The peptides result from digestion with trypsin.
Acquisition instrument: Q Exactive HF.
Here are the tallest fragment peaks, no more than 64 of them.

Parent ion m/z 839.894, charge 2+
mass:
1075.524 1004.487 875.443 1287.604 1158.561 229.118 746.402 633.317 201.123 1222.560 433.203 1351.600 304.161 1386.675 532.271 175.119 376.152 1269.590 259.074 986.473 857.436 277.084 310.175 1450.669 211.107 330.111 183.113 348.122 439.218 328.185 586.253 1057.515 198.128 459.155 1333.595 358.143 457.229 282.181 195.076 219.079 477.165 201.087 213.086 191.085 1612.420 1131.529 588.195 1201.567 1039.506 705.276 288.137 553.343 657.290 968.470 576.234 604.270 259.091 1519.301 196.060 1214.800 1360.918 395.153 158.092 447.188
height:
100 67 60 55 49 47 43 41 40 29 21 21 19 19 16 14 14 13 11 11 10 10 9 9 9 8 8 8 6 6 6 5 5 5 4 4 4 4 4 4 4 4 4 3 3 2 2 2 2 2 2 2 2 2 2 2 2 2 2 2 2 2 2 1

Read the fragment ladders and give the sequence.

Since the precursor at m/z 839.894 has charge 2+, its neutral mass is 1677.773 Da.

y-ion series, C-terminus onward, starting at 19.018 (water plus a proton):
y1 175.119: +156.101 = R
y2 304.161: +129.042 = E
y3 433.203: +129.042 = E
y4 532.271: +99.068 = V
y5 633.317: +101.046 = T
y6 746.402: +113.085 = L/I
y7 875.443: +129.041 = E
y8 1004.487: +129.044 = E
y9 1075.524: +71.037 = A
y10 1222.560: +147.036 = M(+15.99)
y11 1351.600: +129.040 = E
y12 1450.669: +99.069 = V
The gap from the last y ion to the whole peptide (MH+) is 228.11, which corresponds to maybe D + L/I, or E + V, or M + P; order not shown

b series from the N-terminal end, starting value H+ (1.007):
b2 229.118: +228.111 = maybe D + L/I, or E + V, or M + P; order not shown
b3 328.185: +99.067 = V
b4 457.229: +129.044 = E

Reading, N- to C-terminus: [gap 228.111]VEM(ox)AEELTVEER (unresolved stretches are given as masses). Each L may be isoleucine.

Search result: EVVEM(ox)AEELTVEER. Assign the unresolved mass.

228.111 Da is EV, whose residues add up to 228.111.
Its calculated mass is 1677.777 Da, and the precursor gives 1677.773.

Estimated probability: 0.99
Fragment assignments: 158.092 y1-NH3, 175.119 y1, 191.085 internal M(ox)A-CO, 201.087 internal AE, 201.123 a2, 211.107 b2-H2O, 219.079 internal M(ox)A, 229.118 b2, 259.074 internal EM(ox)-H2O, 259.091 internal EE, 277.084 internal EM(ox), 304.161 y2, 310.175 b3-H2O, 328.185 b3, 330.111 internal EM(ox)A-H2O, 348.122 internal EM(ox)A, 358.143 internal VEM(ox)-H2O, 376.152 internal VEM(ox), 433.203 y3, 439.218 b4-H2O, 447.188 internal VEM(ox)A, 457.229 b4, 477.165 internal EM(ox)AE, 532.271 y4, 586.253 b5-H2O, 633.317 y5, 657.290 b6-H2O, 746.402 y6, 857.436 y7-H2O, 875.443 y7, 986.473 y8-H2O, 1004.487 y8, 1057.515 y9-H2O, 1075.524 y9, 1158.561 y10-CH4SO, 1222.560 y10, 1287.604 y11-CH4SO, 1333.595 y11-H2O, 1351.600 y11, 1386.675 y12-CH4SO, 1450.669 y12